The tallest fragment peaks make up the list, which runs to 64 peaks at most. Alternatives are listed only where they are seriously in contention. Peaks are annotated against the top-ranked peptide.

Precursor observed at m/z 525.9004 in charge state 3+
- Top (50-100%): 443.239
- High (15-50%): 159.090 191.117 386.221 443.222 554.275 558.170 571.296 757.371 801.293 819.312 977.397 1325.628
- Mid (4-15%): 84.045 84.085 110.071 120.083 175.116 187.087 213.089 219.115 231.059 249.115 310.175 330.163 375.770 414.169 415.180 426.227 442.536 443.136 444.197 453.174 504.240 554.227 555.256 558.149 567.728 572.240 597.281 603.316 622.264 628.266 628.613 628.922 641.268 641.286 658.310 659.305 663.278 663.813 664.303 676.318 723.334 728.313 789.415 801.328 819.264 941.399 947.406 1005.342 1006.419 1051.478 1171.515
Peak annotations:
| m/z | ion |
|---|---|
| 175.116 | y1 +R |
| 386.221 | y3 +PN |
| 443.239 | y4 +G |
| 571.296 | y5 +Q |
| 757.371 | y6 +W |
| 414.169 | b3 +FEH |
| 572.240 | b5 +GT |
| 819.312 | b7 +SC[Carbamidomethyl] |
| 554.275 | y5-NH3 |
| 641.286 | y11-H2O(2+) |
| 453.174 | b4-H2O |
| 554.227 | b5-H2O |
| 641.268 | b6-H2O |
| 801.293 | b7-H2O |
| 249.115 | a2 |
| 84.045 | immonium E-H2O |
| 110.071 | immonium H |
| 120.083 | immonium F |
| 159.090 | immonium W |
Best hit: FEHGTSC[Carbamidomethyl]WQGPNR
Estimated confidence: 99%
Molecular formula: C67H94N22O21S
Monoisotopic mass: 1574.6685 Da
Precursor error: +6.9 ppm
Cleavages seen: 7 of 12

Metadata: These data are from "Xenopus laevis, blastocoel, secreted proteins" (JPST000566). The sample comes from Xenopus laevis. Digestion was done with trypsin.